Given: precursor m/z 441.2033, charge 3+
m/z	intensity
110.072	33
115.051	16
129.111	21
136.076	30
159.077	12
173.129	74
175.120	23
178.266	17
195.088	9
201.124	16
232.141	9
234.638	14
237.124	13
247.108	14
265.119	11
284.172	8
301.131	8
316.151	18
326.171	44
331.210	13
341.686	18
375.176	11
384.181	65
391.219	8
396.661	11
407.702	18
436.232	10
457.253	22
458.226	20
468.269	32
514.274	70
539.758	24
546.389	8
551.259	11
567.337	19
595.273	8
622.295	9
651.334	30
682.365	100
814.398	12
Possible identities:
* GGEYTYHGPGQR (confidence 0.99)
Mods: none
Formula: C57H80N18O19
Monoisotopic mass: 1320.5847 Da
Mass error: +2.5 ppm
Backbone bonds with an ion: 8 of 11
Protein: Octanoyltransferase (lipB, Q2K833)
Taxon: Rhizobium etli
Neutral mass: 1320.588 Da
Order taken from the database: P9-Q11
Ions assigned:
ion	m/z
immonium H	110.07
b2	115.05
immonium Y	136.08
y1	175.12
y6^2	326.17
y7^2	407.70
y4	457.25
y8^2	458.23
y5	514.27
y9^2	539.76
y10-H2O^2	595.27
y6	651.33
y7	814.40
Further peaks fit a co-eluting peptide: TVDVHVGR (2+, m/z 441.74): b2 201.12, y2 232.14, b3 316.15, y3 331.21, y4 468.27, y5 567.34, y6 682.37

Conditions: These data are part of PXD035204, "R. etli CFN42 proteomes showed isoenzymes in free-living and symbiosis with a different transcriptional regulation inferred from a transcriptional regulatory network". The sample was obtained from Rhizobium etli CFN 42. Conditions of this sample: strain: CFN42; material: free-living cells; setting: free-living culture; time: 6 h growth; medium: minimal medium with ammonium chloride and succinate. Digested with trypsin. The instrument in this experiment was LTQ; ions were fragmented by HCD.